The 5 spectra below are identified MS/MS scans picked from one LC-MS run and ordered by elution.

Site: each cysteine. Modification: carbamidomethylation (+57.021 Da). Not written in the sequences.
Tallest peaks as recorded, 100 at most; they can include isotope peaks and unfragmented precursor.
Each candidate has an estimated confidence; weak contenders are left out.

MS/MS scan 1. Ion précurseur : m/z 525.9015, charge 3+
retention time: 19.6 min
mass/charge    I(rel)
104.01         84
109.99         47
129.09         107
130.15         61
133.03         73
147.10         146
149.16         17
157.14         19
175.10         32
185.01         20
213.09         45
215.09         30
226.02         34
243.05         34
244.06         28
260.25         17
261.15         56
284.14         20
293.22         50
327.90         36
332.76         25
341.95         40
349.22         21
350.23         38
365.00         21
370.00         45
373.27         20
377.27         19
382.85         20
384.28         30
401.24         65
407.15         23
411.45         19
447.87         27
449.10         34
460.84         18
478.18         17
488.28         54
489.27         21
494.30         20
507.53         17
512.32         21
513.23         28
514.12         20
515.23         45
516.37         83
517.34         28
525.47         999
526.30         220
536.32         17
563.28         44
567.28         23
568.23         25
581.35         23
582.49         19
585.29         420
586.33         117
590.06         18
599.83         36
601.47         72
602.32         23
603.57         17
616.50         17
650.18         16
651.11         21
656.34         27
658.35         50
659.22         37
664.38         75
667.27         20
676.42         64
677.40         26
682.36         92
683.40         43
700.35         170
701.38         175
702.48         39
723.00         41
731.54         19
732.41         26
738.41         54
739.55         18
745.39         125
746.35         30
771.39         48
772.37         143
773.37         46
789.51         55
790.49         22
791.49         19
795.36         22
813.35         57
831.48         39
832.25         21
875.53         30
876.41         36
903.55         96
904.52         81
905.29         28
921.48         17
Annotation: y1 = 175.10, y3 = 401.24, y4 = 488.28, y5 = 585.29, y5++ = 293.22, y6 = 745.39, y7 = 876.41, y12++ = 676.42, b4++ = 213.09, b5 = 512.32, b7 = 700.35, b8 = 831.48, b13++ = 701.38, b5-H2O = 494.30, b7-H2O = 682.36, b8-H2O = 813.35, a3 = 284.14, imm(M) = 104.01, imm(H) = 109.99, y5 M+1 = 586.33, b7-H2O M+1 = 683.40, y6 M+1 = 746.35
Shortlist:
1) HSSLSSTMCPSPER | 0.99
Chemical formula: C62H102N20O24S2 | Calculated monoisotopic mass: 1574.6817 Da | Mass error: +0.6 ppm | Species: Homo sapiens | Order taken from the database: H1-S2, S3-L4, S6-T7, P12-E13

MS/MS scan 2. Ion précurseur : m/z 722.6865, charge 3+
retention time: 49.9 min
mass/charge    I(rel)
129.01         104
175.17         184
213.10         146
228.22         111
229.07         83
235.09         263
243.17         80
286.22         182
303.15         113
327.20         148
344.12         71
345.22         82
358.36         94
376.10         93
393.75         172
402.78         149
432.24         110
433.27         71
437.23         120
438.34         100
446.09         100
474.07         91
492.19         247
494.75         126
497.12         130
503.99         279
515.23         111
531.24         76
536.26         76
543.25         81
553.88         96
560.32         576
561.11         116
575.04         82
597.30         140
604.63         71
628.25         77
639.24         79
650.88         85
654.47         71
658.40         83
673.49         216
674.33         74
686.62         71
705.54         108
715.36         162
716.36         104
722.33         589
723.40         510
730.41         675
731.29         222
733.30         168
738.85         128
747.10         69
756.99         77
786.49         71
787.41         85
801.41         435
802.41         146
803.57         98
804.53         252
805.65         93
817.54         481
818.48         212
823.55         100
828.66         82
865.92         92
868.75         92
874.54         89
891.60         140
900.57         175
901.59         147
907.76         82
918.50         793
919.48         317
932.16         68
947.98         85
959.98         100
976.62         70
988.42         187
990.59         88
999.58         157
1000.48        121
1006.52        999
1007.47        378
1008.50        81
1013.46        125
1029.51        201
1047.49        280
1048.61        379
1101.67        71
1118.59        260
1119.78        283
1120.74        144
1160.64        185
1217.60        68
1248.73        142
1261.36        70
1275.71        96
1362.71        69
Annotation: y1 = 175.17, y2 = 303.15, y3 = 432.24, y4 = 560.32, y5 = 673.49, y6 = 730.41, y7 = 817.54, y8 = 918.50, y9 = 1047.49, y10 = 1160.64, y11 = 1275.71, y12 = 1362.71, b2 = 235.09, b5 = 492.19, b8 = 733.30, b9 = 804.53, b9++ = 402.78, b10 = 891.60, b11 = 1006.52, b11++ = 503.99, b12 = 1119.78, b13 = 1248.73, y4-NH3 = 543.25, y9-H2O = 1029.51, b7-H2O = 628.25, b8-H2O = 715.36, b9-H2O = 786.49, b12-H2O = 1101.67, y2-NH3 or b6-H2O++ = 286.22, y5 M+1 = 674.33, y6 M+1 = 731.29, b9 M+1 = 805.65, y7 M+1 = 818.48, y8 M+1 = 919.48, b11 M+1 = 1007.47, b12 M+1 = 1120.74
Shortlist:
1) HPLGSPGSASDLETSGLQEQR | 0.99
Chemical formula: C89H144N28O35 | Calculated monoisotopic mass: 2165.0349 Da | Mass error: +1.3 ppm | Species: Homo sapiens | Order taken from the database: H1-P2, L3-S5, P6-S8

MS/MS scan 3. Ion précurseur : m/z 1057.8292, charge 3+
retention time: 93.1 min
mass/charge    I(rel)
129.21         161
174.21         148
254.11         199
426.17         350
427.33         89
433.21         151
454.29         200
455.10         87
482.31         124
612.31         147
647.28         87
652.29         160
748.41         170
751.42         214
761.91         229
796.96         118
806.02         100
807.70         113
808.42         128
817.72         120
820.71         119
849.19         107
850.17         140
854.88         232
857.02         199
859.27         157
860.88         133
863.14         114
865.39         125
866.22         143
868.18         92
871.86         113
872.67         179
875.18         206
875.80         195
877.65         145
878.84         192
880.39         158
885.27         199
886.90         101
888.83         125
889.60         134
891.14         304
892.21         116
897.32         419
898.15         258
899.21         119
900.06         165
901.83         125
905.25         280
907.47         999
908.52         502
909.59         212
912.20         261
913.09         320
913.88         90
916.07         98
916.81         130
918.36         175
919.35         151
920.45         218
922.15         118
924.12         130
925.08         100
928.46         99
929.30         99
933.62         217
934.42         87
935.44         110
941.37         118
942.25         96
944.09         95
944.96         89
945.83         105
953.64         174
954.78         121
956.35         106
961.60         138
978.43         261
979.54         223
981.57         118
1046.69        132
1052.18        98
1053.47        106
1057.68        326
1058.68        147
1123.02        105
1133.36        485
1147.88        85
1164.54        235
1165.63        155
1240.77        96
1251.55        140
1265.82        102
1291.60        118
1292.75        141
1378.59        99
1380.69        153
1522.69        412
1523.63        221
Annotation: y3 = 433.21, y5 = 647.28, y6 = 748.41, y8 = 978.43, y9 = 1164.54, y10 = 1251.55, y13 = 1522.69, y13++ = 761.91, y15++ = 849.19, y16++ = 897.32, y21++ = 1133.36, b5 = 426.17, b7 = 652.29, b8 = 751.42, b9 = 808.42, b10 = 907.47, b14 = 1291.60, p-H2O+++ = 1052.18, b5 M+1 = 427.33, b10 M+1 = 908.52, y9 M+1 = 1165.63, y13 M+1 = 1523.63
Shortlist:
1) PGAAEPEVGVPSSLSPSSPSSSWTETDVEER | 0.99
Chemical formula: C134H207N35O54 | Calculated monoisotopic mass: 3170.4528 Da | Mass error: +4.1 ppm | Species: Homo sapiens | Order taken from the database: P1-E5, P6-E7, P11-L14, P19-S21, T24-E25, D27-V28, E29-R31

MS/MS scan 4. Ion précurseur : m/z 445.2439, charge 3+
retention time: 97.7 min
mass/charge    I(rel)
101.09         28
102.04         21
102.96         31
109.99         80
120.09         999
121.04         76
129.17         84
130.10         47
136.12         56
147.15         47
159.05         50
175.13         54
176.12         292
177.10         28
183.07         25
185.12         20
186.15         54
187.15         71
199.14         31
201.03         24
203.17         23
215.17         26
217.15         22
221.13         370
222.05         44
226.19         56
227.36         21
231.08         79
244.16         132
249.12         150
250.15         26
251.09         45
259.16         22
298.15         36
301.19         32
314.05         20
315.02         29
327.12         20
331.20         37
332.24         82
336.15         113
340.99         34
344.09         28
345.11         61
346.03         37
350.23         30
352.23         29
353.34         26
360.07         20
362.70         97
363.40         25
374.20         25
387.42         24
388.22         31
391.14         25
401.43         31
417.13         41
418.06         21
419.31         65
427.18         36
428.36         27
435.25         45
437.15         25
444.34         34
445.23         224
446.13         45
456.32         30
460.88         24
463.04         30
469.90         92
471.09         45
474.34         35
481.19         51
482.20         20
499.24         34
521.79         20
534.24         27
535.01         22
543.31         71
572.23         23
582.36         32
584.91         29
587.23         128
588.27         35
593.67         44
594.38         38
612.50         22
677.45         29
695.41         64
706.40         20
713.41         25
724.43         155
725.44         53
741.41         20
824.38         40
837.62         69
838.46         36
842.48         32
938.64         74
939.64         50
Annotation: y1 = 147.15, y2 = 244.16, y4 = 474.34, y5 = 587.23, y6 = 724.43, y7 = 837.62, y8 = 938.64, y8++ = 469.90, b2 = 249.12, y1-H2O = 129.17, a2 = 221.13, y6++ or y9+++ = 362.70, imm(H) = 109.99, imm(F) = 120.09, y5 M+1 = 588.27, y6 M+1 = 725.44, y7 M+1 = 838.46, y8 M+1 = 939.64
Shortlist:
1) FTFTLHLETPK | 0.99
Chemical formula: C64H96N14O17 | Calculated monoisotopic mass: 1332.7078 Da | Mass error: +1.6 ppm | Order taken from the database: F1-T2, E8-T9

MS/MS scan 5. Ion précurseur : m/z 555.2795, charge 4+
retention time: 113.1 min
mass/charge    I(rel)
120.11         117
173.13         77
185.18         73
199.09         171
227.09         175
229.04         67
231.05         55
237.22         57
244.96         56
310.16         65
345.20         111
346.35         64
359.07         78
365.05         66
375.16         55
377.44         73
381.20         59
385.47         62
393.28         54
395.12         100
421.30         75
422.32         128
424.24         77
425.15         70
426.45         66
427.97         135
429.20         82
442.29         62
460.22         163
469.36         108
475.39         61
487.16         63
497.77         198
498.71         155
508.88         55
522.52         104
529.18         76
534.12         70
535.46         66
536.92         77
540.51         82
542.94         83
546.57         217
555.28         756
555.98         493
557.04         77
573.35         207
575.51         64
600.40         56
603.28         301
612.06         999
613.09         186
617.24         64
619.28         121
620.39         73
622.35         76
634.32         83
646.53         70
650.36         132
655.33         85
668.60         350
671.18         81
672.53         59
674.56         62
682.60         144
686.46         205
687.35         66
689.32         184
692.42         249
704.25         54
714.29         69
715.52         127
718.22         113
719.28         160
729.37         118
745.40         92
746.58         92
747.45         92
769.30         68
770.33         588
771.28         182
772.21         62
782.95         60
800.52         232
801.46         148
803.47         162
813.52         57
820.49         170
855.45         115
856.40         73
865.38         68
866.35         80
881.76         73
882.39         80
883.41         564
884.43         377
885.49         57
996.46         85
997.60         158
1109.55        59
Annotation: y3 = 345.20, y3++ = 173.13, y4 = 460.22, y5 = 573.35, y6 = 686.46, y7 = 800.52, y8++ = 469.36, y9++ = 497.77, y11++ = 612.06, y12++ = 668.60, b2 = 237.22, b6 = 655.33, b7 = 770.33, b8 = 883.41, b9 = 996.46, b8-H2O = 865.38, b8-NH3 = 866.35, a4 = 381.20, a8 = 855.45, y6 M+1 = 687.35, b7 M+1 = 771.28, y7 M+1 = 801.46, b8 M+1 = 884.43
Shortlist:
1) VHN(deam)GMDDLILDGHNILDGLR | 0.95
Chemical formula: C94H152N28O32S | Calculated monoisotopic mass: 2217.0848 Da | Mass error: +1.8 ppm | Species: Homo sapiens | Order taken from the database: V1-H2, N3-D6, L10-D11, G18-R20

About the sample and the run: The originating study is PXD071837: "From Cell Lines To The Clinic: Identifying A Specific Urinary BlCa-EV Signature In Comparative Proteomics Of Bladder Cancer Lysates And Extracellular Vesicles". The sample is from Homo sapiens. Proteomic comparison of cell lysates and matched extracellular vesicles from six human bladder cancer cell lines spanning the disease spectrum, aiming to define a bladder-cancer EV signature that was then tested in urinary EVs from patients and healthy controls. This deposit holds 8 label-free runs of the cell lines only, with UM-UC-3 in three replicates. Digested with trypsin. The peptide ions were fragmented by HCD; the mass spectrometer was Orbitrap Eclipse. Expect fragment mass errors of up to 0.5 m/z.